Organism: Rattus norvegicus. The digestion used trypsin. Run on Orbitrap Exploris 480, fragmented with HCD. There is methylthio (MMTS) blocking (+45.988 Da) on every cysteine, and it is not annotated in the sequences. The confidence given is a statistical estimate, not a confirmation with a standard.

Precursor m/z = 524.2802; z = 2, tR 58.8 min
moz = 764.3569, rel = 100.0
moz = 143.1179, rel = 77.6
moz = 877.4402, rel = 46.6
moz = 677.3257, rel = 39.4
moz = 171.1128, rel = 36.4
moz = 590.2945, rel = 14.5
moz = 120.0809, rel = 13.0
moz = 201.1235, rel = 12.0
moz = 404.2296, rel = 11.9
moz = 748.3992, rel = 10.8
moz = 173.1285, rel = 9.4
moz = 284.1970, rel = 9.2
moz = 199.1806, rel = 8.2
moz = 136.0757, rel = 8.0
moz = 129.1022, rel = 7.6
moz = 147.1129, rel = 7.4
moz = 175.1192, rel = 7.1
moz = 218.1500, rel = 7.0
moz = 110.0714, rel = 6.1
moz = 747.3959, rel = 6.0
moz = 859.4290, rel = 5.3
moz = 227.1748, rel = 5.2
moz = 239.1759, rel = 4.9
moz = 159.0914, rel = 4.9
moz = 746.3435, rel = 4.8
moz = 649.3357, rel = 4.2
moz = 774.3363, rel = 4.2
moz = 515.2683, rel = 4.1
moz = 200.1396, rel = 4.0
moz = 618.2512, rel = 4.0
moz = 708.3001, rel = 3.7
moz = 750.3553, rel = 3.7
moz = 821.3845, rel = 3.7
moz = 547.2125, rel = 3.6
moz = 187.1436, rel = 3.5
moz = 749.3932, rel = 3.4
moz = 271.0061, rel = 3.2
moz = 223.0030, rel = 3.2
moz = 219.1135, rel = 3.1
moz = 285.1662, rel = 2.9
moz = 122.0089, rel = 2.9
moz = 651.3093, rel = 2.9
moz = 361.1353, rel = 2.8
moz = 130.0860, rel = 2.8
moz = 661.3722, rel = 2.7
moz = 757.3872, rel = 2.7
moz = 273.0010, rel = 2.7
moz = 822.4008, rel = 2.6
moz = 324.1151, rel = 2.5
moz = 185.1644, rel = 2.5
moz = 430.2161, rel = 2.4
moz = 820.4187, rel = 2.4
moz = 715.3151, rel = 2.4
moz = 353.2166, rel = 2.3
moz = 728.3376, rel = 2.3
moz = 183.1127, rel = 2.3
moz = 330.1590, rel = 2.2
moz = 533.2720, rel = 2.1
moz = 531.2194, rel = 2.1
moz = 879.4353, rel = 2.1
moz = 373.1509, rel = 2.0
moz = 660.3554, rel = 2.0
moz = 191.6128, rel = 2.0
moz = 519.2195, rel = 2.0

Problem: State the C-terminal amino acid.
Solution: Residue: lysine (K).

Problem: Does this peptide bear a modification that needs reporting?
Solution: No, there is none to report.

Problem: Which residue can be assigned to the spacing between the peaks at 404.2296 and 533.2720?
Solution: They sit 129.0424 apart, and that matches glutamate (E) (residue mass 129.0426).

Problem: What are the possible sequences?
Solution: GLLSSGEWAK
Match confidence: 99%

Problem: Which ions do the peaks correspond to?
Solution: y1-H2O (129.1022); y1-NH3 (130.0860); a2 (143.1179); y1 (147.1129); Imm-W (159.0914); b2 (171.1128); int(LL-CO) (199.1806); y2-H2O (200.1396); y2-NH3 (201.1235); y2 (218.1500); int(LL) (227.1748); b3 (284.1970); y6-H2O 2+ (330.1590); b4-H2O (353.2166); int(SSGE) (361.1353); int(GEW) (373.1509); y3 (404.2296); y8-H2O 2+ (430.2161); precursor-H2O 2+ (515.2683); y4 (533.2720); y5 (590.2945); y6 (677.3257); y7-H2O (746.3435); y7 (764.3569); y8-H2O (859.4290); y8 (877.4402)

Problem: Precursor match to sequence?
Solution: A theoretical m/z of 524.2771 puts the error at +5.9 ppm.